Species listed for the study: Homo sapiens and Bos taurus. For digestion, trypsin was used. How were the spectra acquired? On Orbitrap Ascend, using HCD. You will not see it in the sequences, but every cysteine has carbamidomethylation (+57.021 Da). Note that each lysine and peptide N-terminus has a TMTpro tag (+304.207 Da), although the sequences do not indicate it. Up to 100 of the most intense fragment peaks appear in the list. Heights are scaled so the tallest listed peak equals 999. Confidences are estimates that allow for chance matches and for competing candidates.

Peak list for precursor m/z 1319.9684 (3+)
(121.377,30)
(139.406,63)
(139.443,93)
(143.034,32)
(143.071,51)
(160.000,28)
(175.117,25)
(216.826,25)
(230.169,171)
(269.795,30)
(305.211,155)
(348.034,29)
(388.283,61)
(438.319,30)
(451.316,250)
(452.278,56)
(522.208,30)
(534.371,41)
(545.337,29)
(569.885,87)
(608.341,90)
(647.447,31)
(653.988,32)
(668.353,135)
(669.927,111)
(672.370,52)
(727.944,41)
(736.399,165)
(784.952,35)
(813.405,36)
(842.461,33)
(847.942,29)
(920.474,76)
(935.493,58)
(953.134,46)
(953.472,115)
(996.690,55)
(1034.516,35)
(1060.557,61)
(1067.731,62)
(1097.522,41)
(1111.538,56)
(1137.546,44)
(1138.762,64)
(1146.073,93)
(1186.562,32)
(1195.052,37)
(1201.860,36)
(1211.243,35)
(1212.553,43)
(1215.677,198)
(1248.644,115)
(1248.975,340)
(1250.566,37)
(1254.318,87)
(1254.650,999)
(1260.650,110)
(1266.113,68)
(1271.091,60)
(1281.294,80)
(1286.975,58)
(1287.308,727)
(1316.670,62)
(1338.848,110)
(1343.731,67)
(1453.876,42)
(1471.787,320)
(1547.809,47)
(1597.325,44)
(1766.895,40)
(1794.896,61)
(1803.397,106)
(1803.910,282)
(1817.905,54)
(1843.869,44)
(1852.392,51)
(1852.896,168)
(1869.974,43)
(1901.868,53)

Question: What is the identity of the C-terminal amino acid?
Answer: K (lysine).

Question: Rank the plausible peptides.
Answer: FTDKDQQPS[+79.9663]GS[+79.9663]EGEDDDAEAALKK
Match confidence: 99%

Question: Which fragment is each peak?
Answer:
305.211: tag ion
451.316: y1
452.278: b1
534.371: y4²⁺
569.885: y5²⁺
608.341: b5²⁺
668.353: b3
669.927: y7²⁺
672.370: b6²⁺
736.399: b7²⁺
784.952: y9²⁺
842.461: y10²⁺
847.942: b10-H3PO4²⁺
935.493: y12²⁺
996.690: y3
1034.516: y14-H3PO4²⁺
1067.731: y4
1097.522: y21³⁺
1138.762: y5
1195.052: y17-H3PO4²⁺
1215.677: b5
1287.308: parent-H3PO4³⁺
1338.848: y7
1343.731: b6
1453.876: y8
1471.787: b7
1869.974: y12